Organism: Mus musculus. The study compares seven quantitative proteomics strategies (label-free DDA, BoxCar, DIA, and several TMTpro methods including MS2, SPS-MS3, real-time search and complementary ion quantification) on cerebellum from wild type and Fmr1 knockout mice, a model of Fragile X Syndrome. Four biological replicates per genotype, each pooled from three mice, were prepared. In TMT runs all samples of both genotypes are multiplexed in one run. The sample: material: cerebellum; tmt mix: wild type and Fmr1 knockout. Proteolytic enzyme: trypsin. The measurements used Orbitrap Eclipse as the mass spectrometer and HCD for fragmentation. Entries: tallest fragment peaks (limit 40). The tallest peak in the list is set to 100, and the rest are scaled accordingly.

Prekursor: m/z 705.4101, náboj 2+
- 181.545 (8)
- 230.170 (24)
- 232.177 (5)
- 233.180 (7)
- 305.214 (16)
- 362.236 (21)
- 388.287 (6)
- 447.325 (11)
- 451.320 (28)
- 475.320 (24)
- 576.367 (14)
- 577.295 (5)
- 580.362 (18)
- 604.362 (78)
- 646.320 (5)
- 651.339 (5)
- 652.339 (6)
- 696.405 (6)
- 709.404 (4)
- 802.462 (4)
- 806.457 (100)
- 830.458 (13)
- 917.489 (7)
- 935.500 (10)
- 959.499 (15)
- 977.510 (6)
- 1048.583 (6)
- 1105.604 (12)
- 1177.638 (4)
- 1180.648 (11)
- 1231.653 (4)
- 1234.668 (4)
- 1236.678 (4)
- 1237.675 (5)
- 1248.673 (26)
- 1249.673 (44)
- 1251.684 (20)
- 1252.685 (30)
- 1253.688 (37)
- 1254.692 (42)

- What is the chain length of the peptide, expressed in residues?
  It contains 7 residues.

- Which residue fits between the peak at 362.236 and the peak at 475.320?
  The two peaks differ by 113.084; this matches leucine or isoleucine (L/I), residue mass 113.084.

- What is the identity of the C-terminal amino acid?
  Lysine, symbol K.

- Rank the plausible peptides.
  (+304.21)-GLEPEEK(+304.21) - 99%

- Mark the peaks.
  305.214 whole tag, 362.236 b_1, 447.325 a_2, 451.320 y_1, 475.320 b_2, 576.367 a_3, 580.362 y_2, 604.362 b_3, 696.405 precursor-H2O²⁺, 709.404 y_3, 802.462 a_5, 806.457 y_4, 830.458 b_5, 917.489 y_5-H2O, 935.500 y_5, 959.499 b_6, 1048.583 y_6

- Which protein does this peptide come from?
  IgE-binding protein (Iap, P03975), residues 68 to 74; number of other genes with the same peptide: 10.

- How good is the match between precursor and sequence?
  The calculated m/z equals 705.4102; accordingly, the error equals -0.2 ppm.

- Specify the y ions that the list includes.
  y1, y2, y3, y4, y5 and y6.

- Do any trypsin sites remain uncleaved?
  Count: 0.